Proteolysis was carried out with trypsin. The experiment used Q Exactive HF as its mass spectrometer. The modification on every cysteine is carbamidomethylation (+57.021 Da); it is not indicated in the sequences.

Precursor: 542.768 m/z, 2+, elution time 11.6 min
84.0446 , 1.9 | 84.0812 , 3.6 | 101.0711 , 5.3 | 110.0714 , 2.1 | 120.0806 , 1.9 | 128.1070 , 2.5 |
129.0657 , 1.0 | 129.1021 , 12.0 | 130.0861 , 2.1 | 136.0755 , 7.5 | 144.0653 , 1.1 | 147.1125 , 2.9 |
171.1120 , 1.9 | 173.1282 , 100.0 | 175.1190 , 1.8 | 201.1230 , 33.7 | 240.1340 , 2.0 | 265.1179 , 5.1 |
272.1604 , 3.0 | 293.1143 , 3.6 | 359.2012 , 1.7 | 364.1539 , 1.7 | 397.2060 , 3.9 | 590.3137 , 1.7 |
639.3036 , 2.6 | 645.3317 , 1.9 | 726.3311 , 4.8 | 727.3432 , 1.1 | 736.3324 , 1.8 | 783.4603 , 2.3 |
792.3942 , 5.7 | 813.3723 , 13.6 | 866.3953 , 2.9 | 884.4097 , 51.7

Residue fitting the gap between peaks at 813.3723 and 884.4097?
The interval measures 71.0374 and matches alanine (A), residue mass 71.0371.

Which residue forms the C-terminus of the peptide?
The residue is lysine (K).

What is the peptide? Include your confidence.
TVASSNQSYK (99%)

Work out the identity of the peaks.
- immonium Q-NH3, 84.0446
- immonium K-NH3, 84.0812
- immonium Q, 101.0711
- y1-H2O, 129.1021
- y1-NH3, 130.0861
- immonium Y, 136.0755
- y1, 147.1125
- VA internal, 171.1120
- a2, 173.1282
- b2, 201.1230
- b3, 272.1604
- y3, 397.2060
- y5, 639.3036
- y7, 813.3723
- y8-H2O, 866.3953
- y8, 884.4097

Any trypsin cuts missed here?
Missed cleavages: none.